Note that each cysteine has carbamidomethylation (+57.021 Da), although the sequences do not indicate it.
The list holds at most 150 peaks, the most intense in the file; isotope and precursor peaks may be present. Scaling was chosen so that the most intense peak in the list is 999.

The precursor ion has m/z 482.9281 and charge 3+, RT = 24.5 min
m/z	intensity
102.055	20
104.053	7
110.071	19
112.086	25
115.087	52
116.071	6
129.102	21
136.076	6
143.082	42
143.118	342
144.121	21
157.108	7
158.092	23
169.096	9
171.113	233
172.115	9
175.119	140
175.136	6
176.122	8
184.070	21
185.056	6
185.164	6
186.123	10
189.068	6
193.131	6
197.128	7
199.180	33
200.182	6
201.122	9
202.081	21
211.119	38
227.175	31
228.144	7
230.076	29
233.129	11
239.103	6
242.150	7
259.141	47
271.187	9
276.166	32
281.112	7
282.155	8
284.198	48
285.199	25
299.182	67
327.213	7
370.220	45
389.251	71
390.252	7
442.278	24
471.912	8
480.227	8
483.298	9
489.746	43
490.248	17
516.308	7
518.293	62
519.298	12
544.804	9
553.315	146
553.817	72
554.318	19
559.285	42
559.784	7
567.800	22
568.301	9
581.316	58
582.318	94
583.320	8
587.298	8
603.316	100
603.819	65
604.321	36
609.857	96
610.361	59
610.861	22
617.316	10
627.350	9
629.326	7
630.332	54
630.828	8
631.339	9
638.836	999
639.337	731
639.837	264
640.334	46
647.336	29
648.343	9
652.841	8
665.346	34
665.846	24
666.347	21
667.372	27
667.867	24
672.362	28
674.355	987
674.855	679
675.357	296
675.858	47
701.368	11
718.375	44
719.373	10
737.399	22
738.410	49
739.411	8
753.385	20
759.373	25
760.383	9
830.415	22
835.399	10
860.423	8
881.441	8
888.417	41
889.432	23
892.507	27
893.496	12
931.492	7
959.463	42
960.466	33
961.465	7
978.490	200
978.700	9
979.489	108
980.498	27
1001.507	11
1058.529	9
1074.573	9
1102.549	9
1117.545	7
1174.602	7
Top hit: VAAARPYAEEITR - high, 99%
Modifications: none
Formula: C63H103N19O20
Bond coverage: 12 of 12
Protein: ATP synthase gamma chain (atpG, Q0RDB3)
Observed mass: 1445.762 Da
Fragment annotation: {"175.119": "y1", "276.166": "y2", "389.251": "y3", "518.293": "y4", "647.336": "y5", "718.375": "y6", "881.441": "y7", "978.490": "y8", "489.746": "y8++", "567.800": "y9++", "603.316": "y10++", "638.836": "y11++", "674.355": "y12++", "171.113": "b2", "242.150": "b3", "1058.529": "b10", "157.108": "y1-H2O", "158.092": "y1-NH3", "259.141": "y2-NH3", "186.123": "y3-H2O++", "629.326": "y5-H2O", "559.285": "y9-NH3++", "665.346": "y12-H2O++", "143.118": "a2", "115.087": "internal AA-CO", "143.082": "internal AA", "228.144": "internal AR", "299.182": "internal AAR", "370.220": "internal AAAR", "102.055": "imm. E", "112.086": "imm. R-NH3", "136.076": "imm. Y", "144.121": "a2 M+1", "172.115": "b2 M+1", "176.122": "y1 M+1", "390.252": "y3 M+1", "490.248": "y8++ M+1", "519.298": "y4 M+1", "559.784": "y9-NH3++ M+1", "568.301": "y9++ M+1", "603.819": "y10++ M+1", "604.321": "y10++ M+2", "639.337": "y11++ M+1", "639.837": "y11++ M+2", "640.334": "y11++ M+3", "648.343": "y5 M+1", "665.846": "y12-H2O++ M+1", "666.347": "y12-H2O++ M+2", "674.855": "y12++ M+1", "675.357": "y12++ M+2", "675.858": "y12++ M+3", "719.373": "y6 M+1", "979.489": "y8 M+1", "980.498": "y8 M+2"}

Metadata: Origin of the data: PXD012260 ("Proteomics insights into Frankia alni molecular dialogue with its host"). The sample under study is from Frankia alni ACN14a. Conditions of this sample: strain: ACN14a. Protease used: trypsin. Analysis was carried out on Q Exactive.